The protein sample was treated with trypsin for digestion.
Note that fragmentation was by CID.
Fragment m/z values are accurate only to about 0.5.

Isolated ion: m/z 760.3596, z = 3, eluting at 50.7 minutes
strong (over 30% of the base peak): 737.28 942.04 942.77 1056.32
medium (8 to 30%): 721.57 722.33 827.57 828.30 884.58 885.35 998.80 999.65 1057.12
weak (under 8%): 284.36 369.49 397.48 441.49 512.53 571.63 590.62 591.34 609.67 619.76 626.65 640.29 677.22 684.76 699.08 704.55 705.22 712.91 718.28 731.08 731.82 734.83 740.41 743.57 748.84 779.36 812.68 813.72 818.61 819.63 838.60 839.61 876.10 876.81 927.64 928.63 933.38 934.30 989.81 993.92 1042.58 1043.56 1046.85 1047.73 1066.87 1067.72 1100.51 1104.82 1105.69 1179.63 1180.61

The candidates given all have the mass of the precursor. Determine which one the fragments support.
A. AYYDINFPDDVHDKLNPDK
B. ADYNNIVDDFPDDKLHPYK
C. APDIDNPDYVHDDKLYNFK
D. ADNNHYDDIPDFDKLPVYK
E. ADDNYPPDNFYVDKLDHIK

C
b and y ions with a match: 7 for A, 3 for B, 26 for C, 6 for D and 9 for E.

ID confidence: 99%
Fragment assignments:
284.36	b3
397.48	b4
512.53	b5
571.63	y4
626.65	b6
640.29	y10^2
677.22	b12^2
684.76	y5
721.57	y11^2
779.36	y12^2
812.68	y6
813.72	y6 M+1
827.57	y13^2
838.60	b8
839.61	b8 M+1
884.58	y14^2
927.64	y7
928.63	y7 M+1
942.04	y15^2
998.80	y16^2
1042.58	y8
1043.56	y8 M+1
1056.32	y17^2
1104.82	y18^2
1179.63	y9
1180.61	y9 M+1